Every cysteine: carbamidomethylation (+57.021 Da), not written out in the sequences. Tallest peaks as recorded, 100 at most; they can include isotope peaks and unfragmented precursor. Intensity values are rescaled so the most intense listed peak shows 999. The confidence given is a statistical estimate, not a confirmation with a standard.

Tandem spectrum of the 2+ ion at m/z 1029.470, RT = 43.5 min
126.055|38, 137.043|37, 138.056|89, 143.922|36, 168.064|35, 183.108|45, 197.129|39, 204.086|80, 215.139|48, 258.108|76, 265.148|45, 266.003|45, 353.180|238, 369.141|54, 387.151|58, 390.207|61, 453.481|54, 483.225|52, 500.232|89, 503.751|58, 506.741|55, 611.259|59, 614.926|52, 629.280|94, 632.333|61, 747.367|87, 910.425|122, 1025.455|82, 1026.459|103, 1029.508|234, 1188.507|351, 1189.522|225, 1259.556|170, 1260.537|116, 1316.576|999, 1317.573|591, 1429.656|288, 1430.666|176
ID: ELQEEIGAYDYDELQSR
Est. probability: 99%
Mods: none | Elemental formula: C88H132N22O35 | Monoisotopic mass: 2056.9225 Da | Bonds covered: 10 of 16 | Protein's organism: Homo sapiens | Order not fixed by the main ion series: E1-E4, E13-L14, Q15-R17
Fragment annotation:
1316.576  y11
1317.573  y11 M+1
1188.507  y9
1429.656  y12
353.180  b3-18
1430.666  y12 M+1
1259.556  y10
910.425  y7
1026.459  y8 M+1
629.280  b5
500.232  b4
747.367  y6
1025.455  y8
258.108  int. QE
632.333  y5
390.207  y3
611.259  b5-18
387.151  int. QEE
369.141  int. QEE-18
215.139  a2

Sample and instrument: Species sampled: Homo sapiens. Fragmentation method: HCD.